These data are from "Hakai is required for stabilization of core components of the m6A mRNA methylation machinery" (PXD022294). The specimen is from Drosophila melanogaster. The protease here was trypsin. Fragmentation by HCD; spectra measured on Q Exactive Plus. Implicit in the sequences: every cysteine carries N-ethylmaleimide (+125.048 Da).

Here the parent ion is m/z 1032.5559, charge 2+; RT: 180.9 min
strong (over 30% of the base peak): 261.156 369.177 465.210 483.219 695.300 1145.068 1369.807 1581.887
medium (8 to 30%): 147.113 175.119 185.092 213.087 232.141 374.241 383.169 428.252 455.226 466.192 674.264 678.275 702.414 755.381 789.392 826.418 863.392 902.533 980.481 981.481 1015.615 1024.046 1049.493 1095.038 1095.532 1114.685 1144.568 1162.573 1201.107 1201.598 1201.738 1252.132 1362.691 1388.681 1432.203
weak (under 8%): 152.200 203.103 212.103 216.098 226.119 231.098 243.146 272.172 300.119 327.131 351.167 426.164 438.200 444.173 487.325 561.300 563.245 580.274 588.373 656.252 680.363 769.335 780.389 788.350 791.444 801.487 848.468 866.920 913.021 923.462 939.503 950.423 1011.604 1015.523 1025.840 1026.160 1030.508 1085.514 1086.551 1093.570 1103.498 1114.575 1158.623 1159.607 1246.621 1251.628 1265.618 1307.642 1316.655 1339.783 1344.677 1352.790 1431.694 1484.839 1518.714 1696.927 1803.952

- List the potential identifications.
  {"(pyro)-QEKNPDPASVLTVNTLLNK": "99%"}

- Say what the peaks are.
  - y1, 147.113
- y2, 261.156
- y3, 374.241
- y4, 487.325
- y5, 588.373
- y6, 702.414
- y7, 801.487
- y8, 902.533
- y9, 1015.615
- y10, 1114.685
- y13, 1369.807
- y14, 1484.839
- y15, 1581.887
- y15++, 791.444
- y16++, 848.468
- b3, 369.177
- b4, 483.219
- b5, 580.274
- b6, 695.300
- b8, 863.392
- b9, 950.423
- b10, 1049.493
- b11, 1162.573
- b13, 1362.691
- b15++, 789.392
- b17, 1803.952
- y2-H2O, 243.146
- y13-NH3, 1352.790
- b3-H2O, 351.167
- b4-H2O, 465.210
- b4-NH3, 466.192
- b5-NH3, 563.245
- b6-NH3, 678.275
- b11-H2O, 1144.568
- b13-H2O, 1344.677
- b15-H2O++, 780.389
- a2, 213.087
- a4, 455.226
- p-NH3++, 1024.046
- internal-NP, 212.103
- internal-NT, 216.098
- internal-NPD, 327.131
- internal-LTVN, 428.252
Another precursor seems to contribute: ETSSGETIVEVDLSKEDDAFLAGHTIDGR (3+), giving y1 175.119, b2 231.098, y2 232.141, y5 561.300, y7 755.381, y8 826.418, y9 939.503